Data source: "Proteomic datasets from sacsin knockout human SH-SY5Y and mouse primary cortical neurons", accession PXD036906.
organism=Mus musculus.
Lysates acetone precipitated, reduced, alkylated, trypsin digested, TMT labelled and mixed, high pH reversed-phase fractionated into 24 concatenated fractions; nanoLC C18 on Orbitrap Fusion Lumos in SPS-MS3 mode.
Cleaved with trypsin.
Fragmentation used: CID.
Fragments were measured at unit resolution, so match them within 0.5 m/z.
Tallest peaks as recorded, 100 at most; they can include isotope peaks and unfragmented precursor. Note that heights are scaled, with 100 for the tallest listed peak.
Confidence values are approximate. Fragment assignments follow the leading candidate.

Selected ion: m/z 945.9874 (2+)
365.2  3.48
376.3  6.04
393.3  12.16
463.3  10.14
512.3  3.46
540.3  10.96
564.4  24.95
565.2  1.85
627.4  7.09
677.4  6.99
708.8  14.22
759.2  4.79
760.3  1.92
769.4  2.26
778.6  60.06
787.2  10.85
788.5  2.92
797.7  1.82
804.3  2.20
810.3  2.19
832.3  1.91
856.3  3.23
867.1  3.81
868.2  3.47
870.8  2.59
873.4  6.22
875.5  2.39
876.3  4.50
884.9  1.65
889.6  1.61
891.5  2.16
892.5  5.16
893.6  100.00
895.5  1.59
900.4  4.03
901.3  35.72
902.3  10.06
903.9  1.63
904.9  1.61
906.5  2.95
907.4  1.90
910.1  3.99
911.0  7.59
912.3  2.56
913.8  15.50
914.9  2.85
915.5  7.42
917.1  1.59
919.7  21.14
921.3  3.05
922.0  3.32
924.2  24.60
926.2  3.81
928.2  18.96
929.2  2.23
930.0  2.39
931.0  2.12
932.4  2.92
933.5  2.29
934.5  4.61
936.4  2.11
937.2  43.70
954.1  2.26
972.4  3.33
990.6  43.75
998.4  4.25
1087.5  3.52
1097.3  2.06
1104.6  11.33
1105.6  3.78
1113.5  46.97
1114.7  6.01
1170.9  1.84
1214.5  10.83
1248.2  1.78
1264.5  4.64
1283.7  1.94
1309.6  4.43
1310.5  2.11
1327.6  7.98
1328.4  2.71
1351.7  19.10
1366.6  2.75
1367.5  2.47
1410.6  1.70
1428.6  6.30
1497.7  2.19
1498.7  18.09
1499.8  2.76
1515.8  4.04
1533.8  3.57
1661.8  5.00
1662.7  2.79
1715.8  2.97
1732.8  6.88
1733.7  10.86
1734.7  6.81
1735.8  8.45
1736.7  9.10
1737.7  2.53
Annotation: y1 +K(+229.16) = 376.3; y2 +S = 463.3; y3 +T = 564.4; y4 +I = 677.4; y5 +T = 778.6; y6 +D = 893.6; y7 +P = 990.6; y8 +N = 1104.6; y10 +SC(+57.02) = 1351.7; y11 +F = 1498.7; b1 +(+229.16)-Y = 393.3; b2 +F = 540.3; b3 +S = 627.4; b4 +C(+57.02) = 787.2; b5 +N = 901.3; b6 +P = 998.4; b7 +D = 1113.5; b8 +T = 1214.5; b9 +I = 1327.6; b10 +T = 1428.6; b11 +S = 1515.8; y6-H2O = 875.5; y8-NH3 = 1087.5; b4-H2O = 769.4; b9-H2O = 1309.6; b11-H2O = 1497.7; a1 = 365.2; a2 = 512.3; a5 = 873.4; precursor-H2O++ = 937.2; y3 isotope = 565.2; b5 isotope = 902.3; y8 isotope = 1105.6; b7 isotope = 1114.7; b9-H2O isotope = 1310.5; y11 isotope = 1499.8
Best candidate: (+229.16)-YFSC(+57.02)NPDTITSK(+229.16), confident, 99%
PTMs: a TMT 6/10/11-plex tag on the N-terminus, carbamidomethylation on C4 and a TMT 6/10/11-plex tag on K12
Molecular formula: C78[13C]8H133N17[15N]2O26S
Calculated mass: 1889.9599 Da
Mass error: +0.2 ppm
Cleavages seen: 11 of 11
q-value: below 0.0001
Source protein: PH and SEC7 domain-containing protein 3 (Psd3, Q2PFD7)
Protein positions: 652-663
Protein's organism: Mus musculus
Order not shown by the fragments: none